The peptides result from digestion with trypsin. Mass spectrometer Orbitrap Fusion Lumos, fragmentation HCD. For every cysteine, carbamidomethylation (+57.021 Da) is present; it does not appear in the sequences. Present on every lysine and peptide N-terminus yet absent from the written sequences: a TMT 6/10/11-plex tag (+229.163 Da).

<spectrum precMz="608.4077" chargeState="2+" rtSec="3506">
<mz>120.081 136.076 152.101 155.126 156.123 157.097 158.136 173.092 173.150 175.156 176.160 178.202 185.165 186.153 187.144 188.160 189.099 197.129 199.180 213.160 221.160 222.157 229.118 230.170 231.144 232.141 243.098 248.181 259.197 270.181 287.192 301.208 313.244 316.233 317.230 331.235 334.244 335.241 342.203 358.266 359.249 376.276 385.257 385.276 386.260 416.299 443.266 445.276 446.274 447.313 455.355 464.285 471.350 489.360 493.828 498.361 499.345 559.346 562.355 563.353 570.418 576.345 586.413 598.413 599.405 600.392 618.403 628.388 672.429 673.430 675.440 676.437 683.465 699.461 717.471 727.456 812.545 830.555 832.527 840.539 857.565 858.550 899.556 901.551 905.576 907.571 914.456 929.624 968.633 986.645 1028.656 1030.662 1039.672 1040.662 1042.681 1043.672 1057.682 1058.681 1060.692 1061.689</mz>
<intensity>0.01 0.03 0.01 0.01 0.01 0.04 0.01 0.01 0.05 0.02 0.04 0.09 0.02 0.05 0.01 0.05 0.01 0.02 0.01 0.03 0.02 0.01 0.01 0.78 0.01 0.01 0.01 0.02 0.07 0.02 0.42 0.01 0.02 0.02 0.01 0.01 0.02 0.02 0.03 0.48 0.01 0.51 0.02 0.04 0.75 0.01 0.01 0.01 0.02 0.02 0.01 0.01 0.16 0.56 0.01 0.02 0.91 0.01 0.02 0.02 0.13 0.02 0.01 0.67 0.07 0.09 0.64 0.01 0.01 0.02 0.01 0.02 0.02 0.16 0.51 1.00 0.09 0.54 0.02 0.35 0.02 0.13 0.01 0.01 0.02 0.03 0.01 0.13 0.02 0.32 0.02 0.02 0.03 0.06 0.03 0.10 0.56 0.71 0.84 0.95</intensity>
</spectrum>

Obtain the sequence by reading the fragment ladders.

Converting the precursor at m/z 608.4077 (2+) to neutral mass gives 1214.801 Da.

Stepping through the y ions from the C-terminus, beginning from water plus a proton (19.018):
y1 376.276: +357.258 = K(+229.16)
y2 489.360: +113.084 = L/I
y3 618.403: +129.043 = E
y4 717.471: +99.068 = V
y5 830.555: +113.084 = L/I
y6 929.624: +99.069 = V
Whole peptide (MH+) minus the last y ion: 286.18 = G with the terminal +229.16

The b-ion series, read from the N-terminus, with a start of 1.007 (one proton):
b1 287.192: +286.185 = G with the terminal +229.16
b2 386.260: +99.068 = V
b3 499.345: +113.085 = L/I
b4 598.413: +99.068 = V
b5 727.456: +129.043 = E
b6 840.539: +113.083 = L/I
The gap from the last b ion to the whole peptide (MH+, less water) is 357.26, which corresponds to K(+229.16)

Peptide match GVLVELK; calc. mass 1214.800 Da. The mass differences alone cannot distinguish L from I.

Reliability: 99%
Labelled peaks: VL-CO internal = 185.165, VL internal = 213.160, VE internal = 229.118, whole tag = 230.170, a(1) = 259.197, b(1) = 287.192, LVE internal = 342.203, a(2) = 358.266, y(1)-NH3 = 359.249, y(1) = 376.276, b(2) = 386.260, a(3) = 471.350, y(2) = 489.360, b(3) = 499.345, a(4) = 570.418, b(4) = 598.413, precursor-H2O^2 = 599.405, y(3)-H2O = 600.392, y(3) = 618.403, y(4)-H2O = 699.461, y(4) = 717.471, b(5) = 727.456, y(5)-H2O = 812.545, y(5) = 830.555, b(6) = 840.539, y(6) = 929.624